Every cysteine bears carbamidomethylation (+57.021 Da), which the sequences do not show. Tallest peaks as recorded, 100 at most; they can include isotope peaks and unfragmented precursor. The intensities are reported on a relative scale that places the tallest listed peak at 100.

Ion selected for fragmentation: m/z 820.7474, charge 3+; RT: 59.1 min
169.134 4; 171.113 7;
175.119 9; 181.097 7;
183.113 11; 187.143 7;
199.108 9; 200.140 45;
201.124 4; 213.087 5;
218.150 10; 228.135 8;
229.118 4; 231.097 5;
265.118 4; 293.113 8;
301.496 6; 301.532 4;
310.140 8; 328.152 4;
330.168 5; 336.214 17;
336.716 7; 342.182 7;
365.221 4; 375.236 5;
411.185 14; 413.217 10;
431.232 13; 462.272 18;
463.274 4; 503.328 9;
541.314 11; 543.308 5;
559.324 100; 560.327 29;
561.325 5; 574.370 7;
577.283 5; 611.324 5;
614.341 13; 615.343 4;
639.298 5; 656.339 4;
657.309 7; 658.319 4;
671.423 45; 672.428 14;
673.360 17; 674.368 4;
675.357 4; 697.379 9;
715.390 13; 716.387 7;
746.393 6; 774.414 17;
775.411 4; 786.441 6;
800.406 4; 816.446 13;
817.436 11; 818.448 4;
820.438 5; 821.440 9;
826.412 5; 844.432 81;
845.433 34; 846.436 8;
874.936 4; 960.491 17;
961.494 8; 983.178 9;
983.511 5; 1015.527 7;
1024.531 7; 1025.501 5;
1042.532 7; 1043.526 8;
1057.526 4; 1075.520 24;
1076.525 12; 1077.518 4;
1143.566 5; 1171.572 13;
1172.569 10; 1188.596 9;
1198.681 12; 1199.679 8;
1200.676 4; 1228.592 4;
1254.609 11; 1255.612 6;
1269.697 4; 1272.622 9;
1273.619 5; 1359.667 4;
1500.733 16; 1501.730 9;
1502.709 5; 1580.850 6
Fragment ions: 218.150 -> y2, 365.221 -> y3, 183.113 -> y3++, 462.272 -> y4, 559.324 -> y5, 673.360 -> y6, 774.414 -> y7, 960.491 -> y8, 1075.520 -> y9, 1188.596 -> y10, 543.308 -> b4, 614.341 -> b5, 715.390 -> b6, 844.432 -> b7, 1042.532 -> b9, 1171.572 -> b10, 1272.622 -> b11, 1500.733 -> b13, 200.140 -> y2-H2O, 201.124 -> y2-NH3, 656.339 -> y6-NH3, 1502.709 -> y13-NH3, 1143.566 -> y20-H2O++, 697.379 -> b6-H2O, 1024.531 -> b9-H2O, 1025.501 -> b9-NH3, 577.283 -> b10-H2O++, 1254.609 -> b11-H2O, 171.113 -> internal-PT-CO, 181.097 -> internal-PT-H2O, 199.108 -> internal-PT, 213.087 -> internal-TE-H2O, 229.118 -> internal-LD, 231.097 -> internal-TE, 310.140 -> internal-TEP-H2O, 328.152 -> internal-TEP, 330.168 -> internal-TLD, 342.182 -> internal-PPF, 413.217 -> internal-PPFA, 657.309 -> internal-PTETLD, 463.274 -> y4 M+1, 560.327 -> y5 M+1, 561.325 -> y5 M+2, 615.343 -> b5 M+1, 674.368 -> y6 M+1, 716.387 -> b6 M+1, 775.411 -> y7 M+1, 845.433 -> b7 M+1, 846.436 -> b7 M+2, 961.494 -> y8 M+1, 1076.525 -> y9 M+1, 1172.569 -> b10 M+1, 1255.612 -> b11-H2O M+1, 1273.619 -> b11 M+1, 1501.730 -> b13 M+1
Possible identities:
  RLSWATEPTETLDWTNPPFAK (prob. 99%)
Modified residues: none
Chemical formula: C113H166N28O34
Calculated monoisotopic mass: 2459.2121 Da
Mass error: +3.3 ppm
Share of listed intensity explained: 67%
Cleavages seen: 15 of 20
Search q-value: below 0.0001

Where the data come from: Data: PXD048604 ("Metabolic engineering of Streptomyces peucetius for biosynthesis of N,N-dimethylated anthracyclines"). Source species: Streptomyces peucetius subsp. caesius. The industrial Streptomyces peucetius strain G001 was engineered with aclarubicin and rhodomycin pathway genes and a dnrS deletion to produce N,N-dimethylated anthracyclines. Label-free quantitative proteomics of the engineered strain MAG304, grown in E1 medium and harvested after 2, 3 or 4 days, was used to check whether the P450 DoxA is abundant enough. Protease: trypsin. Measured on Q Exactive HF (HCD).